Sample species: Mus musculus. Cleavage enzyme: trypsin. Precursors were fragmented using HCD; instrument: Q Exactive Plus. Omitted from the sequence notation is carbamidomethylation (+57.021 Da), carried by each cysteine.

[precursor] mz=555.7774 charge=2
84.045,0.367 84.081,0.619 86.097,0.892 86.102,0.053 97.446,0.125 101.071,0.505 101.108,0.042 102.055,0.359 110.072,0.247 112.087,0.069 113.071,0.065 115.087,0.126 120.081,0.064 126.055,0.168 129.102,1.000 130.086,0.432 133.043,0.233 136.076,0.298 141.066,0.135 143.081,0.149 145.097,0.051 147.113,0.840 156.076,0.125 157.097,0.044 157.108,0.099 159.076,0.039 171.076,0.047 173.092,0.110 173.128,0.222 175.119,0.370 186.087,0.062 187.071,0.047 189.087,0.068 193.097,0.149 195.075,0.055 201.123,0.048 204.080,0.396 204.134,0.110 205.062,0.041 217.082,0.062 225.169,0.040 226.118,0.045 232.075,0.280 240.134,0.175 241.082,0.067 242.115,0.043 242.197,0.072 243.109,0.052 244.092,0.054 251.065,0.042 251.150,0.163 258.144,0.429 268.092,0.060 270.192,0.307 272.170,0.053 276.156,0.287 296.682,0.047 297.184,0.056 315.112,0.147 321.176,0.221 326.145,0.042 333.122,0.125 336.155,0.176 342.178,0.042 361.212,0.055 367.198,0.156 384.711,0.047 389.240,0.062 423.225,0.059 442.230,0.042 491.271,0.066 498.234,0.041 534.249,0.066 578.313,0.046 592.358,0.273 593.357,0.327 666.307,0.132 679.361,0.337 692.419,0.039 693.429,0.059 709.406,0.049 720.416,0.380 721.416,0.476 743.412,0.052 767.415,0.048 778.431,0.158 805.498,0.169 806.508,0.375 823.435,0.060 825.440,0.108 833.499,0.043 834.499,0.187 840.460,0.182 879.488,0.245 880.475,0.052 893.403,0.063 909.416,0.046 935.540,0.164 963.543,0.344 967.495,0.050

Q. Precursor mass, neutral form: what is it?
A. Subtract 1.00728 from the m/z and multiply the result by 2: 1109.540 Da.

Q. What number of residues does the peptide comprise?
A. 11 residues.

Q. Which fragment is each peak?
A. y1 +K at 147.113, y3 +SS at 321.176, y6 +SAV at 578.313, y7 +T at 679.361, y8 +V at 778.431, b2 +CA at 232.075, b3 +T at 333.122, y1-H2O at 129.102, y1-NH3 at 130.086, b3-H2O at 315.112, a1 at 133.043, a2 at 204.080, int(SAV-H2O) at 240.134, int(SAV) at 258.144, imm K-NH3 at 84.081, imm K at 101.108

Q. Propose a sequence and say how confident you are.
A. CATVTSAVSSK, 99%

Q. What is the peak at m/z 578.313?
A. m/z: 578.313 | Ion: y6 | Description: the last 6 residues (SAVSSK), charge 1+

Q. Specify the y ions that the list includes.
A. y1, y3, y6, y7 and y8.

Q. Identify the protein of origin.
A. BTB/POZ domain-containing protein 8 (Btbd8, D3YUB6), residues 1151 to 1161; it is shared, with other genes numbering 1.

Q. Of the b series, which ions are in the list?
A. b2 and b3.